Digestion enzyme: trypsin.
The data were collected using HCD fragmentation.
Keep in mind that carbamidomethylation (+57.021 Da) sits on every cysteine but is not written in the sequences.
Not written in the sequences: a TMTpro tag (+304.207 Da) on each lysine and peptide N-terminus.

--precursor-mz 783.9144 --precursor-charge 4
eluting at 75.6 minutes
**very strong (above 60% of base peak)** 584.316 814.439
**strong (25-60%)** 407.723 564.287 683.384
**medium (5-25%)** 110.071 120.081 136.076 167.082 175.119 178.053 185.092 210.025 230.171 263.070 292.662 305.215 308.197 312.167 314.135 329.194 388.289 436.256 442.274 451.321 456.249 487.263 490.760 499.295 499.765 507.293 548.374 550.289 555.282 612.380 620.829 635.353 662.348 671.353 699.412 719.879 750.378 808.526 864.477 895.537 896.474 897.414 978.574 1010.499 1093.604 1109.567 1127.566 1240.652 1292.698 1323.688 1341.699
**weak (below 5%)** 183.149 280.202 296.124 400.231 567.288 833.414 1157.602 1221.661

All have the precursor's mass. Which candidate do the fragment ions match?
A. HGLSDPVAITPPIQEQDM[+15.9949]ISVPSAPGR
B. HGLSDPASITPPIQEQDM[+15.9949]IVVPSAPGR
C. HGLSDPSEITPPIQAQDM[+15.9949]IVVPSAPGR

The answer is HGLSDPSEITPPIQAQDM[+15.9949]IVVPSAPGR, option C.

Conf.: confident, 99%
Identified fragments: 175.119 (y1) | 329.194 (y3) | 400.231 (y4) | 487.263 (y5) | 584.316 (y6) | 292.662 (y6(2+)) | 683.384 (y7) | 895.537 (y9) | 1157.602 (y11) | 896.474 (y17(2+)) | 442.274 (b1) | 499.295 (b2) | 612.380 (b3) | 699.412 (b4) | 814.439 (b5) | 407.723 (b5(2+)) | 456.249 (b6(2+)) | 499.765 (b7(2+)) | 1127.566 (b8) | 564.287 (b8(2+)) | 1240.652 (b9) | 620.829 (b9(2+)) | 1341.699 (b10) | 671.353 (b10(2+)) | 719.879 (b11(2+)) | 1323.688 (b22(2+)) | 312.167 (y3-NH3) | 567.288 (y6-NH3) | 978.574 (y10-CH4SO) | 1093.604 (y11-CH4SO) | 1221.661 (y12-CH4SO) | 1292.698 (y13-CH4SO) | 864.477 (y17-CH4SO(2+)) | 490.760 (b7-H2O(2+)) | 555.282 (b8-H2O(2+)) | 662.348 (b10-H2O(2+)) | 167.082 (PS-H2O internal) | 185.092 (PS internal) | 263.070 (DM[+15.9949] internal) | 296.124 (PSE-H2O internal) | 308.197 (PPI internal) | 314.135 (PSE internal) | 436.256 (PPIQ internal) | 507.293 (PPIQA internal) | 635.353 (PPIQAQ internal) | 110.071 (imm H) | 305.215 (intact tag)